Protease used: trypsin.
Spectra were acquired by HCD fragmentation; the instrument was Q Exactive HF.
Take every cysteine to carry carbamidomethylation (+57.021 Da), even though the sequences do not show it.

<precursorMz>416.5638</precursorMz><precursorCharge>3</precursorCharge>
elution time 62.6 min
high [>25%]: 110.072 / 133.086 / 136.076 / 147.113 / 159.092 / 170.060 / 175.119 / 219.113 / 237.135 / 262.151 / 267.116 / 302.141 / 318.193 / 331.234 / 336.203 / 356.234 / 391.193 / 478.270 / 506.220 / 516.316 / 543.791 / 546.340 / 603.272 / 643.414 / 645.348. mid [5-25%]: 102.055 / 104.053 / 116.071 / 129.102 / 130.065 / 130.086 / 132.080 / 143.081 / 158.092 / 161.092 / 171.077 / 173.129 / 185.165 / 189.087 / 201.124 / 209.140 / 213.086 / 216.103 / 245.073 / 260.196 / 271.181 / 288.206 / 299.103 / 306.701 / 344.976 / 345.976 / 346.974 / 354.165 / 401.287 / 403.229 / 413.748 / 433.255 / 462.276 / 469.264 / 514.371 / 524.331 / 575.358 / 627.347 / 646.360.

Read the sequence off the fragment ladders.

The precursor ion at m/z 416.5638 carries charge 3+, so its neutral mass is 1246.670 Da.

Starting from water plus a proton (19.018), the y series reads from the C-terminus:
y1 175.119: +156.101 = R
y2 262.151: +87.032 = S
y3 391.193: +129.042 = E
y4 506.220: +115.027 = D
y5 603.272: +97.052 = P
Going from the last y ion to the whole peptide (MH+): 644.40 = an open gap

b-ion series, N-terminus onward, starting at 1.007 (a proton):
b2 237.135: +236.128 = maybe H + V; order not shown
b3 336.203: +99.068 = V
b4 433.255: +97.052 = P
b5 546.340: +113.085 = L/I

b 546.340 plus y 603.272 differs from the neutral mass plus two protons by 99.07 = V

The steps fix [236.128 Da]VPLVPDESR, where a mass stands for residues that they leave open. L = Leu or Ile.

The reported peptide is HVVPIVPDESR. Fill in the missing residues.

The gap of 236.128 is HV, calculated 236.127.
Calculated mass 1246.667 Da; observed 1246.670 Da.

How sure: 99%
Peak annotations:
E immonium	102.055
H immonium	110.072
y1-NH3	158.092
y1	175.119
a2	209.140
b2	237.135
y2	262.151
y5++	302.141
b3-H2O	318.193
b3	336.203
y3	391.193
b4	433.255
y4	506.220
b5	546.340
y5	603.272